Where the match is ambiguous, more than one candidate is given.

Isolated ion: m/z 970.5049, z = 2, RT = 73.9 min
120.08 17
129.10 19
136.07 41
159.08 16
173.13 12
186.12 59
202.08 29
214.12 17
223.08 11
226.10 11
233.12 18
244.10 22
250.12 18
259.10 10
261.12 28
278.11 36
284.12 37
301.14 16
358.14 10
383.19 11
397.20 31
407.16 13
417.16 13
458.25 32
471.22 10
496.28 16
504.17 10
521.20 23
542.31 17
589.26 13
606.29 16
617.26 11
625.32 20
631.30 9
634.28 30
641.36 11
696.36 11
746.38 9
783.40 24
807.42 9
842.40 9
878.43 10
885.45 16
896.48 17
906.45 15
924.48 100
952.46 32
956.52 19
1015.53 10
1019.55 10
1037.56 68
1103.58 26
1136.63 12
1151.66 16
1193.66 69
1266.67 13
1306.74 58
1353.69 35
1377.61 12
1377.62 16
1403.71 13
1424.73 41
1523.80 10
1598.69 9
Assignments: imm F 120.08, y1-H2O 129.10, imm Y 136.07, a2 250.12, b2 278.11, internal PGE 284.12, internal NEN 358.14, internal PGEV 383.19, b3 407.16, internal NENI 471.22, b4-NH3 504.17, b4 521.20, y4 542.31, a5 606.29, b5-NH3 617.26, b5 634.28, y5 641.36, b8-H2O 885.45, y8 924.48, y9-H2O 1019.55, y9 1037.56, y10 1136.63, y11 1193.66, y12 1306.74
Best match: YNENIIGVLPGEVFTFK - 90%
PTMs: none | Formula: C92H138N20O26 | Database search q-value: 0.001 | Residues the ladder does not order: Y1-N2, P10-E12, F14-K17

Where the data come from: The peptides result from digestion with trypsin.